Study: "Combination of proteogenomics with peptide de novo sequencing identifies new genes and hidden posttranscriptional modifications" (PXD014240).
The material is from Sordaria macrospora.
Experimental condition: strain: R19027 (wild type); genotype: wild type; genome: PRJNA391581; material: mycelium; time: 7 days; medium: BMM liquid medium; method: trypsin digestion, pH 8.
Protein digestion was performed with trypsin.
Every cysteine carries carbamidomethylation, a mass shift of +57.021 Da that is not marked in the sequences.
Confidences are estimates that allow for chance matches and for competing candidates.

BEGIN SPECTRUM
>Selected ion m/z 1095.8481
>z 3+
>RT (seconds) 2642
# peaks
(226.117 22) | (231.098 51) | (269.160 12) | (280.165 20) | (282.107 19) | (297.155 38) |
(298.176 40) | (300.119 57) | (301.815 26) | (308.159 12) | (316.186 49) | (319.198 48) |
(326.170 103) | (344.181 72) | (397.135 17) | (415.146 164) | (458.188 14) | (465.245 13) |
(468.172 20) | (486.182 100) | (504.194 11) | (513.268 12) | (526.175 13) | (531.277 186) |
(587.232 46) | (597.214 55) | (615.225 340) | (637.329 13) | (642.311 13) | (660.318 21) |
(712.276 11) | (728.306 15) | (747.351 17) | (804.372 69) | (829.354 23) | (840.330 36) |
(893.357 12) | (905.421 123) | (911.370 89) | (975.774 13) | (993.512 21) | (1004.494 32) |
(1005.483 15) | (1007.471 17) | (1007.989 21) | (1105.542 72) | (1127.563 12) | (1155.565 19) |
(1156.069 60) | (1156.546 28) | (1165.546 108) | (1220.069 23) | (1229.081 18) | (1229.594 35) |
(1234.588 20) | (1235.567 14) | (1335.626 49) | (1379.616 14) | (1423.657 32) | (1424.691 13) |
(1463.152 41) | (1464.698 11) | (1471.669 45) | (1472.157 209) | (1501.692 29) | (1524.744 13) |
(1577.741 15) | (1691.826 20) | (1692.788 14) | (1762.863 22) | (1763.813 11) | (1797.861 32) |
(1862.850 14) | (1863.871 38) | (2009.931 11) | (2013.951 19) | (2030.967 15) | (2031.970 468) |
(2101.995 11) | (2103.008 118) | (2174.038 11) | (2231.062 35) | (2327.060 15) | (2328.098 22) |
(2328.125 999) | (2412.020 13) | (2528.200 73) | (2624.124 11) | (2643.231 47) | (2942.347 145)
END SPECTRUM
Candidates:
#1 [+42.0106]-STLPSDDAEPGAAPATANNKTETVTGSEPDTAK (confidence 99%)
Mods: acetylation on the N-terminus
Formula: C135H217N37O58
Theoretical neutral mass: 3284.5168 Da
Precursor error: +1.7 ppm
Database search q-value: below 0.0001
Protein: Phosphatidylinositol transfer protein SFH5 (SMACR_03640, A0A8S8ZAY3)
Residues: 2-34
Measured neutral mass: 3284.522 Da
Stretches of unproven order: S1-T2, P4-S5, P14-A15, N19-K20, P29-D30, T31-K33
Peak identities: int. PGA (226.12), b2 (231.10), int. LPS-H2O (280.17), int. PSD-H2O (282.11), int. PGAA (297.16), int. LPS (298.18), int. PSD (300.12), a3 (316.19), y3 (319.20), b3-H2O (326.17), b3 (344.18), int. PSDD (415.15), int. PGAAPA (465.25), int. PSDDA (486.18), y5-H2O (513.27), y5 (531.28), int. PSDDAE (615.23), y6-H2O (642.31), y6 (660.32), y7 (747.35), y8 (804.37), b8 (829.35), y9 (905.42), y10 (1004.49), y20-H2O²⁺ (1007.47), y20-NH3²⁺ (1007.99), y11 (1105.54), y24-H2O²⁺ (1155.57), y24-NH3²⁺ (1156.07), y25-H2O²⁺ (1220.07), y25²⁺ (1229.08), y12 (1234.59), y13 (1335.63), y28²⁺ (1379.62), y30-NH3²⁺ (1463.15), y30²⁺ (1471.67), y15 (1577.74), y16 (1691.83), y17 (1762.86), y18 (1863.87), y20-H2O (2013.95), y20 (2031.97), y21 (2103.01), y22 (2174.04), y23 (2231.06), y24 (2328.13), y26 (2528.20), y27 (2643.23), y30 (2942.35)